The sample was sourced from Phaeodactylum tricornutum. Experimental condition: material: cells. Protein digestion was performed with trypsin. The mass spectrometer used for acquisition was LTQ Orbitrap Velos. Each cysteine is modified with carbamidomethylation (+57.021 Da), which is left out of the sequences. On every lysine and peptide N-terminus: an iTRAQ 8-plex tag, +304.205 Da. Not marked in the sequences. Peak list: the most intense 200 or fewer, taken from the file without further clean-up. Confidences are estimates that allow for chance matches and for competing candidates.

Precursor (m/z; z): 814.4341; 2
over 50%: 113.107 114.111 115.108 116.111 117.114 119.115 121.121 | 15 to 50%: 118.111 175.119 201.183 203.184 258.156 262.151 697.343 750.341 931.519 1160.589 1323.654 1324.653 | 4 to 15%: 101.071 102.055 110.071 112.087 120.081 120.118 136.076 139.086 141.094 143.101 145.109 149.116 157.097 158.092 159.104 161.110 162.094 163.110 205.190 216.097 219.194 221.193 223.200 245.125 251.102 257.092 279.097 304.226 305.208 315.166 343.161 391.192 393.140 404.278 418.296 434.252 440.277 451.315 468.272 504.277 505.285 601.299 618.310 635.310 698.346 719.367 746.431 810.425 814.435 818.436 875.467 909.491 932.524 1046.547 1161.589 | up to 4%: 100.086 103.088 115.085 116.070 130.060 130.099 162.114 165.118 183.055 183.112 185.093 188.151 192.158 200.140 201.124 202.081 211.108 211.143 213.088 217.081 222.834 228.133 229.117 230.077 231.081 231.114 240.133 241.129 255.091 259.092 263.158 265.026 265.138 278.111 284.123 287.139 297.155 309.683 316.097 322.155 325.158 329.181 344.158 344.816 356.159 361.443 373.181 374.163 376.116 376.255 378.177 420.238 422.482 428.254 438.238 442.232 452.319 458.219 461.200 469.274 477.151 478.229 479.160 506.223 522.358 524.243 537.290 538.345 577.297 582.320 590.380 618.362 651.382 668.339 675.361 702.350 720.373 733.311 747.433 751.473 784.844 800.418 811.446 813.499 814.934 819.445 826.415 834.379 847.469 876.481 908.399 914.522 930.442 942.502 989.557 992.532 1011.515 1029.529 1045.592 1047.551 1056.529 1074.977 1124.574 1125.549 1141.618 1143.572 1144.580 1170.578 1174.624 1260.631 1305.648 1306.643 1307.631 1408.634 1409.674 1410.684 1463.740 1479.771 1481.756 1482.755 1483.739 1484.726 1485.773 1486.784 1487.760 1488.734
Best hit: YNDLVTNLESR
Est. probability: 0.99
Calculated mass: 1626.8520 Da
Matched intensity: 58%
Bond coverage: 10 of 10
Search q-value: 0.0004
From protein: Aminotransferase (PHATRDRAFT_45701, B7FYK5)
Position in protein: 316-326
Species: Phaeodactylum tricornutum
Observed mass: 1626.854 Da
Order not fixed by the main ion series: none
Fragment assignments: y1 +R at 175.119; y2 +S at 262.151; y3 +E at 391.192; y4 +L at 504.277; y5 +N at 618.310; y6 +T at 719.367; y7 +V at 818.436; y8 +L at 931.519; y9 +D at 1046.547; y10 +N at 1160.589; b1 +Y at 468.272; b2 +N at 582.320; b3 +D at 697.343; b4 +L at 810.425; b5 +V at 909.491; b7 +TN at 1124.574; y1-NH3 at 158.092; y2-NH3 at 245.125; y3-H2O at 373.181; y3-NH3 at 374.163; y5-NH3 at 601.299; y6-NH3 at 702.350; y7-H2O at 800.418; y9-NH3 at 1029.529; y10-NH3 at 1143.572; b6-H2O at 992.532; a1 at 440.277; p^2 at 814.435; internal VTN-H2O at 297.155; internal VTN at 315.166; internal TNL at 329.181; internal NDL at 343.161; internal NDLV at 442.232; imm. E at 102.055; imm. R-NH3 at 112.087; imm. Y at 136.076; reporter at 113.107; reporter at 114.111; reporter at 115.108; reporter at 116.111; reporter at 117.114; reporter at 118.111; reporter at 119.115; reporter at 120.118; reporter at 121.121; b1 isotope at 469.274; b3 isotope at 698.346; y6 isotope at 720.373; p^2 isotope at 814.934; y7 isotope at 819.445; y8 isotope at 932.524; y9 isotope at 1047.551; y10-NH3 isotope at 1144.580; y10 isotope at 1161.589